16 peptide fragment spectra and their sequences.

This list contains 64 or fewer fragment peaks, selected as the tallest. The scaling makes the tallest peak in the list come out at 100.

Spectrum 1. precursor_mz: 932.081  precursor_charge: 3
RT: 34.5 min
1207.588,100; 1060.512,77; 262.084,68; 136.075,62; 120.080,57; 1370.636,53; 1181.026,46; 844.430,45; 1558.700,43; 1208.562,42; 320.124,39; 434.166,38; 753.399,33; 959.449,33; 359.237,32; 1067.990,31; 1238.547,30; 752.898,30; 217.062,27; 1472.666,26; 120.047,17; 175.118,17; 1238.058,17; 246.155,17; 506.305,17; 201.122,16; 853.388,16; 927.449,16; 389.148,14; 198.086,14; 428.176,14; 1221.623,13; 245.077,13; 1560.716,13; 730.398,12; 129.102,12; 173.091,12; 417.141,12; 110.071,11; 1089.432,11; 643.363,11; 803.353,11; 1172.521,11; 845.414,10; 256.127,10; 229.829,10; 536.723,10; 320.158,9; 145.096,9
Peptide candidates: {"TAM[Oxidation]NPESGGVEFSTYFTDNSHFIAR": 0.99}
Matched peaks: 110.071 = imm(H), 120.080 = imm(F), 136.075 = imm(Y), 145.096 = a2, 173.091 = b2, 175.118 = y1, 246.155 = y2, 256.127 = b3-CH4SO, 262.084 = int. M[Oxidation]N, 320.124 = b3, 359.237 = y3, 417.141 = b4-NH3, 428.176 = int. NPES, 434.166 = b4, 506.305 = y4, 643.363 = y5, 730.398 = y6, 844.430 = y7, 853.388 = y14++, 959.449 = y8, 1060.512 = y9, 1067.990 = y19++, 1089.432 = b11, 1172.521 = y21-NH3++, 1181.026 = y21++, 1207.588 = y10, 1238.058 = y22++, 1370.636 = y11, 1558.700 = y13

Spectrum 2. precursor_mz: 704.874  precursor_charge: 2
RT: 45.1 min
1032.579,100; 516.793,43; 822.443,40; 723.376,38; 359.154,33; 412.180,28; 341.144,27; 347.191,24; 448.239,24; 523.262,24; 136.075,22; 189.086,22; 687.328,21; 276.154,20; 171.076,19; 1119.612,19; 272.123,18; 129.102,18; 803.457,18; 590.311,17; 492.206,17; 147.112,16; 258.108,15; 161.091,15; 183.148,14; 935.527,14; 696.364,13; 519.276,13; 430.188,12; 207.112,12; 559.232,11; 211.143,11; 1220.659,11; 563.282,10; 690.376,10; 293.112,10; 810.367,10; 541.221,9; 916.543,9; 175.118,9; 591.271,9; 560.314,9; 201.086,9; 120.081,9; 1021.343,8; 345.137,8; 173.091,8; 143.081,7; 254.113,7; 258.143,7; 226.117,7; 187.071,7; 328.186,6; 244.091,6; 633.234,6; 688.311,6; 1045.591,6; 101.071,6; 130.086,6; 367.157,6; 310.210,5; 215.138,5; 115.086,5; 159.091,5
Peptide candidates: {"EAYEILTDAQKK": 0.90}
Matched peaks: 101.071 = imm(Q), 129.102 = y1-H2O, 130.086 = y1-NH3, 136.075 = imm(Y), 147.112 = y1, 173.091 = a2, 201.086 = b2, 690.376 = y6, 803.457 = y7, 916.543 = y8, 1045.591 = y9

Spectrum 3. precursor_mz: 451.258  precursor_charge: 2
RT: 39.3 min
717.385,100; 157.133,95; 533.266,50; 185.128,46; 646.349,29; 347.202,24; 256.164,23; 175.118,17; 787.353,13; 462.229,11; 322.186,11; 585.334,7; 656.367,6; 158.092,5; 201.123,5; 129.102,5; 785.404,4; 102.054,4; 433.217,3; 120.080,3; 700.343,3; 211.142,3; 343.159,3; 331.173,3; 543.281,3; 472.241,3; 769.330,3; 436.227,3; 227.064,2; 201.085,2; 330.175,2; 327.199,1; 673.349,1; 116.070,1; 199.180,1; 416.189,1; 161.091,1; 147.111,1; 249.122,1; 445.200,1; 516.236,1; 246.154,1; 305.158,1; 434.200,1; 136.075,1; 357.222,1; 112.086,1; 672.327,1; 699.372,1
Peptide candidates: {"AIAIADTAR": 0.99}
Matched peaks: 112.086 = imm(R-NH3), 157.133 = a2, 158.092 = y1-NH3, 175.118 = y1, 185.128 = b2, 246.154 = y2, 256.164 = b3, 330.175 = y3-NH3, 347.202 = y3, 445.200 = y4-NH3, 462.229 = y4, 516.236 = y5-NH3, 533.266 = y5, 646.349 = y6, 699.372 = y7-H2O, 717.385 = y7

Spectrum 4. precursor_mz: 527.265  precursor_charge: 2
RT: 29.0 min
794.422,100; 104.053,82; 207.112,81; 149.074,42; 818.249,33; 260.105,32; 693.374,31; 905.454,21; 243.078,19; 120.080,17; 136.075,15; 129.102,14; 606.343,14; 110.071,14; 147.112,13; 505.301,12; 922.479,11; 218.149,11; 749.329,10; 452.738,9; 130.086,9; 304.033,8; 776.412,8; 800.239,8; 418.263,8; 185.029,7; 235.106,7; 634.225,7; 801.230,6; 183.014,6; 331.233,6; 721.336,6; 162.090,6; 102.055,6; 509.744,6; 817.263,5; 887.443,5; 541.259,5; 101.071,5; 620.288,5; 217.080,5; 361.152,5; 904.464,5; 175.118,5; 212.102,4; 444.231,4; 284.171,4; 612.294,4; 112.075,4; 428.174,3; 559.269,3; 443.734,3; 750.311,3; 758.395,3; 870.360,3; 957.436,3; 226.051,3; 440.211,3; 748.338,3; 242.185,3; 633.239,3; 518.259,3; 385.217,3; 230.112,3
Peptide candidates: {"MQTSTSSLAK": 0.99}
Matched peaks: 101.071 = imm(Q), 104.053 = imm(M), 129.102 = y1-H2O, 130.086 = y1-NH3, 147.112 = y1, 212.102 = int. QT-H2O, 218.149 = y2, 230.112 = int. QT, 243.078 = b2-NH3, 260.105 = b2, 331.233 = y3, 361.152 = b3, 418.263 = y4, 452.738 = y9-H2O++, 518.259 = precursor-H2O++, 606.343 = y6, 693.374 = y7, 776.412 = y8-H2O, 794.422 = y8, 904.464 = y9-H2O, 905.454 = y9-NH3, 922.479 = y9

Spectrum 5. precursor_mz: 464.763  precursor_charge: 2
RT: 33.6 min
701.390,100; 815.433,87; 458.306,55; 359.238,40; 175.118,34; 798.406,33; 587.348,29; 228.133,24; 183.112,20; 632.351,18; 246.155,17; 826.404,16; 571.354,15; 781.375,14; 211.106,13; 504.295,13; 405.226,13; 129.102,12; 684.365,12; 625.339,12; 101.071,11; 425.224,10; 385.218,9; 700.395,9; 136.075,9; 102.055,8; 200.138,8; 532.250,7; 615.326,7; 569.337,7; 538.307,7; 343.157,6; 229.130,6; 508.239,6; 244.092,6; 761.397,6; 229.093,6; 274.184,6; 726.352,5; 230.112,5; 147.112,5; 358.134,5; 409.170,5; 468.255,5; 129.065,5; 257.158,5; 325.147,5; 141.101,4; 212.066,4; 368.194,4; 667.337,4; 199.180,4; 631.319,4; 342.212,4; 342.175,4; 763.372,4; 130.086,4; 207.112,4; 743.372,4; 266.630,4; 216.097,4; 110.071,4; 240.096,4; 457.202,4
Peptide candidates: {"INNEVIAR": 0.99}
Matched peaks: 102.055 = imm(E), 175.118 = y1, 200.138 = a2, 211.106 = b2-NH3, 216.097 = int. NE-CO, 228.133 = b2, 229.093 = int. NN, 229.130 = y2-NH3, 244.092 = int. NE, 246.155 = y2, 325.147 = b3-NH3, 342.175 = b3, 342.212 = y3-NH3, 343.157 = int. NEV, 358.134 = int. NNE, 359.238 = y3, 457.202 = int. NNEV, 458.306 = y4, 569.337 = y5-H2O, 587.348 = y5, 684.365 = y6-NH3, 701.390 = y6, 798.406 = y7-NH3, 815.433 = y7

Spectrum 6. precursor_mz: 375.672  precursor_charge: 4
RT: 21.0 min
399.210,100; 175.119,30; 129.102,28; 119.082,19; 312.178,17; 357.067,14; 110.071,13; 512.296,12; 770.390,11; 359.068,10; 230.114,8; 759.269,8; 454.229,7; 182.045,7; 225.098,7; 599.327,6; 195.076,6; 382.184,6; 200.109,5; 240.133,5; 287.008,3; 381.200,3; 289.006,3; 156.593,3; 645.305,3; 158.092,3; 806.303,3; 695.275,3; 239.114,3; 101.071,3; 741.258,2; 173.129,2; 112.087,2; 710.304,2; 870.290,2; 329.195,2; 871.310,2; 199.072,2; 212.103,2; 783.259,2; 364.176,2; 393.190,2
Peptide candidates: {"TQDM[Oxidation]THGNSLSHR": 0.99}
Matched peaks: 101.071 = imm(Q), 110.071 = imm(H), 112.087 = imm(R-NH3), 156.593 = y2++, 158.092 = y1-NH3, 175.119 = y1, 200.109 = y3++, 212.103 = b2-H2O, 225.098 = int. SH, 230.114 = b2, 239.114 = int. TH, 312.178 = y2, 381.200 = y3-H2O, 382.184 = y3-NH3, 399.210 = y3, 454.229 = y8++, 512.296 = y4, 599.327 = y5, 770.390 = y7

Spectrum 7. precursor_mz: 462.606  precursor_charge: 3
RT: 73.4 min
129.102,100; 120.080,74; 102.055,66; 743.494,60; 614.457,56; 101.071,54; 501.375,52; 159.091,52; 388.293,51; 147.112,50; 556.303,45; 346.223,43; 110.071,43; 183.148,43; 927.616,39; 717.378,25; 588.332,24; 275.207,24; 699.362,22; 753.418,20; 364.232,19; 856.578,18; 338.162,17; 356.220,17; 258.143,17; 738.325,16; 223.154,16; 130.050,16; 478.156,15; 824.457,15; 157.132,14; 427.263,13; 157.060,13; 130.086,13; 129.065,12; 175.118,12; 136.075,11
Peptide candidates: {"NSEQALELLLKK": 0.99}
Matched peaks: 101.071 = imm(Q), 102.055 = imm(E), 129.102 = y1-H2O, 130.086 = y1-NH3, 147.112 = y1, 275.207 = y2, 388.293 = y3, 501.375 = y4, 614.457 = y5, 743.494 = y6, 856.578 = y7, 927.616 = y8

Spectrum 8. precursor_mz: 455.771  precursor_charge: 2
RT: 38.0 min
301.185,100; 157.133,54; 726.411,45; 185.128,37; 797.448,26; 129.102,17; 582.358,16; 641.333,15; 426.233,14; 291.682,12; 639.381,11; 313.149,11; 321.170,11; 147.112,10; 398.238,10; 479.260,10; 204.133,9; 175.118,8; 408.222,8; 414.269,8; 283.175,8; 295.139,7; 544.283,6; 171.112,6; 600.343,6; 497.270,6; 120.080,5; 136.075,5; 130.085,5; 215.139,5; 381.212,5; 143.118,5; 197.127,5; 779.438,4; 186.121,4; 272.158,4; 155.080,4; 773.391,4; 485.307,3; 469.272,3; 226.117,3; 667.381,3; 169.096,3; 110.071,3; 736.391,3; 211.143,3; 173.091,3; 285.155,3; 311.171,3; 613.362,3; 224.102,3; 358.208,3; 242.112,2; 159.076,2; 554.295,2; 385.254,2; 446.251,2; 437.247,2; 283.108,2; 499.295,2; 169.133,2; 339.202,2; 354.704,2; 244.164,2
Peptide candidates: {"IASGPALPGK": 0.99}
Matched peaks: 129.102 = y1-H2O, 130.085 = y1-NH3, 147.112 = y1, 155.080 = int. GP, 157.133 = a2, 159.076 = int. AS, 169.096 = int. PA, 185.128 = b2, 186.121 = y2-H2O, 204.133 = y2, 211.143 = int. LP, 224.102 = int. SGP-H2O, 226.117 = int. GPA, 242.112 = int. SGP, 244.164 = a3, 272.158 = b3, 283.175 = y3-H2O, 291.682 = y6++, 301.185 = y3, 311.171 = b4-H2O, 313.149 = int. ASGP, 339.202 = int. GPAL, 354.704 = y8-H2O++, 398.238 = a5, 408.222 = b5-H2O, 414.269 = y4, 426.233 = b5, 469.272 = a6, 479.260 = b6-H2O, 485.307 = y5, 497.270 = b6, 582.358 = y6, 639.381 = y7, 726.411 = y8, 779.438 = y9-H2O, 797.448 = y9

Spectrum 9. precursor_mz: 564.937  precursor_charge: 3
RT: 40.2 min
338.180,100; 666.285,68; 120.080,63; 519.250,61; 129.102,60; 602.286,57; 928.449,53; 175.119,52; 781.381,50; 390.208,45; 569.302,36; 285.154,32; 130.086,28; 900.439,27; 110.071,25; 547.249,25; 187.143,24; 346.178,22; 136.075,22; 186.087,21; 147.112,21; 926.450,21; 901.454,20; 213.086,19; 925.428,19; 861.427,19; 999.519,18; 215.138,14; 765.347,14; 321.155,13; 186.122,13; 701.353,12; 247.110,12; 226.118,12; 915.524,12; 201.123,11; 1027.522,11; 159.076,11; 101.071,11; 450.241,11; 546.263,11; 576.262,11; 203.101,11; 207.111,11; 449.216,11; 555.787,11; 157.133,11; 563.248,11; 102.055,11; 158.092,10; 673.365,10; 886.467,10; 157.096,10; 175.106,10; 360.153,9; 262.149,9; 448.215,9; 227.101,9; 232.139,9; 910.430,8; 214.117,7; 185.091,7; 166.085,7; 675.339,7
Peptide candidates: {"KTNPGAPDFVM[Oxidation]EGTGR": 0.99}
Matched peaks: 102.055 = imm(E), 120.080 = imm(F), 158.092 = y1-NH3, 175.119 = y1, 226.118 = int. PGA, 232.139 = y2, 285.154 = b6++, 360.153 = int. PDF, 390.208 = y4, 519.250 = y5, 569.302 = b6, 602.286 = y6-CH4SO, 666.285 = y6, 701.353 = y7-CH4SO, 765.347 = y7, 781.381 = b8, 910.430 = b9-H2O, 928.449 = b9, 999.519 = a10, 1027.522 = b10

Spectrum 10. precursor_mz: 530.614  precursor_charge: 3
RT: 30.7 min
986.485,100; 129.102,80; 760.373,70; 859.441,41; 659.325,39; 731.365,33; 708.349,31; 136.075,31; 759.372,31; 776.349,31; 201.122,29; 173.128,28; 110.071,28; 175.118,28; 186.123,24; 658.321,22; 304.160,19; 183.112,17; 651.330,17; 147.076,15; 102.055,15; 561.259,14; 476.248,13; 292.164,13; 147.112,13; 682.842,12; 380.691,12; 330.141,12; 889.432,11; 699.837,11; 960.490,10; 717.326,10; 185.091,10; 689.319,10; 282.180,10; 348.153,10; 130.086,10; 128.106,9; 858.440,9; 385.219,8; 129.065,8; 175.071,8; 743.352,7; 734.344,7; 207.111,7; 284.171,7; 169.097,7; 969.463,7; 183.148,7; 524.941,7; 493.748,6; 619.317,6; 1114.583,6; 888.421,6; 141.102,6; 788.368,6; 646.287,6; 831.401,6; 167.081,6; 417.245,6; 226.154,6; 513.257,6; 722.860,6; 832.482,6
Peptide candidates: {"KPSYKPLSQQEER": 0.99}
Matched peaks: 102.055 = imm(E), 136.075 = imm(Y), 175.118 = y1, 226.154 = b2, 304.160 = y2, 330.141 = int. PSY-H2O, 348.153 = int. PSY, 476.248 = b4, 493.748 = y8++, 524.941 = precursor-NH3+++, 561.259 = y4, 682.842 = y11++, 689.319 = y5, 722.860 = y12-NH3++, 731.365 = y12++, 776.349 = y6, 889.432 = y7, 969.463 = y8-NH3, 986.485 = y8, 1114.583 = y9

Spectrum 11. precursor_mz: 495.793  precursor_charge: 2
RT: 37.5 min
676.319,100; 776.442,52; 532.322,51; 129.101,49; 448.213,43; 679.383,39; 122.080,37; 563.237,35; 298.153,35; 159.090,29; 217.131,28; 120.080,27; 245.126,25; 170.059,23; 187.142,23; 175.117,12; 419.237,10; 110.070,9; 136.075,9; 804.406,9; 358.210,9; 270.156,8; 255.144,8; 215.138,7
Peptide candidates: {"LTPFLFPR": 0.99}
Matched peaks: 120.080 = imm(F), 175.117 = y1, 187.142 = a2, 215.138 = b2, 255.144 = y2-NH3, 358.210 = int. PFL, 419.237 = y3, 532.322 = y4, 679.383 = y5, 776.442 = y6

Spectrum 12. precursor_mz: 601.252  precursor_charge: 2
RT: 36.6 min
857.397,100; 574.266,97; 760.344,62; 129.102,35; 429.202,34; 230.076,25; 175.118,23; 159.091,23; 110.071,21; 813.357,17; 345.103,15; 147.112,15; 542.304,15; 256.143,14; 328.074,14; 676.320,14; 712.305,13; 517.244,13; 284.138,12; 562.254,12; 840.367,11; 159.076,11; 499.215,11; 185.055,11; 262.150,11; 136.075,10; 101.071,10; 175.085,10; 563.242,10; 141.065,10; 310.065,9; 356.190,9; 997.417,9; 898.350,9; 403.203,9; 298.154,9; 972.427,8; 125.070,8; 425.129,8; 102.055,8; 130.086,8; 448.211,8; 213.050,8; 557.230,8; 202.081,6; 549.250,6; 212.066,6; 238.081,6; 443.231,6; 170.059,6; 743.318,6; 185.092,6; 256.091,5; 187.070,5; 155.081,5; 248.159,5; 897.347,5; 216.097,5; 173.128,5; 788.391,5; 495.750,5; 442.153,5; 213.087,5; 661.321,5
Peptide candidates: {"DNDPWGNNNR": 0.99}
Matched peaks: 159.091 = imm(W), 175.118 = y1, 185.092 = int. DP-CO, 202.081 = a2, 212.066 = b2-H2O, 213.050 = b2-NH3, 213.087 = int. DP, 230.076 = b2, 256.143 = int. PW-CO, 284.138 = int. PW, 328.074 = b3-NH3, 345.103 = b3, 403.203 = y3, 425.129 = b4-NH3, 429.202 = y7++, 442.153 = b4, 517.244 = y4, 574.266 = y5, 743.318 = y6-NH3, 760.344 = y6, 840.367 = y7-NH3, 857.397 = y7, 972.427 = y8

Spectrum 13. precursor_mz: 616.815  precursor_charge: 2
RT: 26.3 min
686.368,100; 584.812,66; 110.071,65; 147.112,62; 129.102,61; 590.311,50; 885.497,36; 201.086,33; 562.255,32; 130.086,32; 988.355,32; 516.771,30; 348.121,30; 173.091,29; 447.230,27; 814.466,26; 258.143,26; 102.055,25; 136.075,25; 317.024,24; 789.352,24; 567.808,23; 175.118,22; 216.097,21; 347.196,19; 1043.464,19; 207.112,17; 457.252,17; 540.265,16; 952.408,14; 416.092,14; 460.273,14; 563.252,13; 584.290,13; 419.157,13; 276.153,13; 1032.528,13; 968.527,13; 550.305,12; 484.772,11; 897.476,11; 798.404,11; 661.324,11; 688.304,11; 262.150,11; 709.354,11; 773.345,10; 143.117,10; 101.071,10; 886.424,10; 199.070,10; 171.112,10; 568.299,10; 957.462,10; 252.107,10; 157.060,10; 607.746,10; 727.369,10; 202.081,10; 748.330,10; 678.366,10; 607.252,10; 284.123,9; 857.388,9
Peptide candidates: {"AEM[Oxidation]AKPEIAEK": 0.99}
Matched peaks: 102.055 = imm(E), 129.102 = y1-H2O, 130.086 = y1-NH3, 147.112 = y1, 173.091 = a2, 201.086 = b2, 258.143 = y2-H2O, 276.153 = y2, 284.123 = b3-CH4SO, 348.121 = b3, 419.157 = b4, 460.273 = y4, 484.772 = y9-CH4SO++, 516.771 = y9++, 540.265 = int. PEIAE, 584.812 = precursor-CH4SO++, 686.368 = y6, 773.345 = b7, 814.466 = y7, 885.497 = y8, 886.424 = b8, 957.462 = b9, 1032.528 = y9

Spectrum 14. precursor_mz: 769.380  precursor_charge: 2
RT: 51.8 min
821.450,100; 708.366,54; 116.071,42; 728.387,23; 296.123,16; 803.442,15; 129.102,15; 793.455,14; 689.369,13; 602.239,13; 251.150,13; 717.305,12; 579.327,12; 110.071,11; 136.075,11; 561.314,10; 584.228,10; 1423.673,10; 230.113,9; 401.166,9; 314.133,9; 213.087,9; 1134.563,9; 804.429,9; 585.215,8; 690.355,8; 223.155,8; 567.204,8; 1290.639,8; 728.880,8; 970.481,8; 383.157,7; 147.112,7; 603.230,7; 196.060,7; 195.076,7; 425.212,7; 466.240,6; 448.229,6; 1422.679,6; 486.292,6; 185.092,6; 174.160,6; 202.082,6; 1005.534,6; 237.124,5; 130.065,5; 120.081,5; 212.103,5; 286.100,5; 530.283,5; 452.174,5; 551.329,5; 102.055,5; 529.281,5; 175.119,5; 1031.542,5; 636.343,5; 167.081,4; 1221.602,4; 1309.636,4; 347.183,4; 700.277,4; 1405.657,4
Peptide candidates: {"HINTIELPSESSNP": 0.99}
Matched peaks: 102.055 = imm(E), 110.071 = imm(H), 116.071 = y1, 167.081 = int. PS-H2O, 185.092 = int. PS, 202.082 = int. SN, 212.103 = y2-H2O, 213.087 = y2-NH3, 223.155 = a2, 230.113 = y2, 251.150 = b2, 296.123 = int. PSE-H2O, 314.133 = int. PSE, 347.183 = b3-H2O, 401.166 = int. PSES, 448.229 = b4-H2O, 466.240 = b4, 551.329 = a5, 561.314 = b5-H2O, 579.327 = b5, 602.239 = y6-H2O, 603.230 = y6-NH3, 690.355 = b6-H2O, 700.277 = y7-NH3, 708.366 = b6, 717.305 = y7, 793.455 = a7, 803.442 = b7-H2O, 804.429 = b7-NH3, 821.450 = b7, 1005.534 = b9, 1221.602 = b11, 1290.639 = b12-H2O, 1405.657 = b13-NH3, 1422.679 = b13, 1423.673 = b13 M+1

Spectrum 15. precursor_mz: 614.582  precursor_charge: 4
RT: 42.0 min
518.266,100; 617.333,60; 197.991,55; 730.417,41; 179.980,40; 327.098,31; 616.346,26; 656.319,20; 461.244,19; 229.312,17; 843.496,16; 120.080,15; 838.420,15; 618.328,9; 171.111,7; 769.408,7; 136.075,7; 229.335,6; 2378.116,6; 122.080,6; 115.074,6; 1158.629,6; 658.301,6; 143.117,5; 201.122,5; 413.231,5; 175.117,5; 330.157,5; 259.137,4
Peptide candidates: {"VALADADLSVNDITDVILVGGQTR": 0.90}
Matched peaks: 143.117 = a2, 171.111 = b2, 175.117 = y1, 201.122 = int. LS, 259.137 = y2-NH3, 461.244 = y4, 518.266 = y5, 617.333 = y6, 656.319 = b7, 730.417 = y7, 769.408 = b8, 838.420 = b9-H2O, 843.496 = y8, 1158.629 = y11

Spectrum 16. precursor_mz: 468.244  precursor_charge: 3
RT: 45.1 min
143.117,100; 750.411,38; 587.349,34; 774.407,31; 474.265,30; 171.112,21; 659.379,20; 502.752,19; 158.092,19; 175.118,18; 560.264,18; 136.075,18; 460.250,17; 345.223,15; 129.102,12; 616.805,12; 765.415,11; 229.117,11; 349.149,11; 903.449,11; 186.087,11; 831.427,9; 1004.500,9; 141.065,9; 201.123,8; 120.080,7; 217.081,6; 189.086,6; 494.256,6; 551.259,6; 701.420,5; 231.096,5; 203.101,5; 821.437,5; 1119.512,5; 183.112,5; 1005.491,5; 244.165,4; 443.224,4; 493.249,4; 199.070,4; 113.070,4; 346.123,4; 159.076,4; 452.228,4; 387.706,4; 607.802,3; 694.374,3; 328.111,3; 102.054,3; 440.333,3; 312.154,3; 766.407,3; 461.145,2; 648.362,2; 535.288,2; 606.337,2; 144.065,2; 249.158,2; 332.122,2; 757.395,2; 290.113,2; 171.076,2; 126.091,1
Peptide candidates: {"GILDTEDAKDAVR": 0.99}
Matched peaks: 102.054 = imm(E), 143.117 = a2, 158.092 = y1-NH3, 171.112 = b2, 175.118 = y1, 189.086 = int. DT-CO, 199.070 = int. DT-H2O, 201.123 = int. LD-CO, 203.101 = int. TE-CO, 217.081 = int. DT, 229.117 = int. LD, 231.096 = int. TE, 328.111 = int. DTE-H2O, 345.223 = y3, 346.123 = int. DTE, 387.706 = y7++, 443.224 = y4-NH3, 452.228 = y8++, 460.250 = y4, 502.752 = y9++, 551.259 = y10-H2O++, 560.264 = y10++, 607.802 = y11-H2O++, 616.805 = y11++, 659.379 = y6, 774.407 = y7, 903.449 = y8, 1004.500 = y9, 1119.512 = y10

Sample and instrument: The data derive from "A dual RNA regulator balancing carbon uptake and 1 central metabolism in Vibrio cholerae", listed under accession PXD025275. Organism(s): Vibrio cholerae O1 biovar El Tor str. N16961. Sample details: material: cell lysate immunoprecipitate; genotype: wild type with SPA-tagged vcdP over-expression plasmid; treatment: anti-FLAG pull-down; medium: LB; time: mid-log phase. Proteins were subjected to digestion with trypsin. Fragment spectra were generated by HCD and measured on Q Exactive Plus.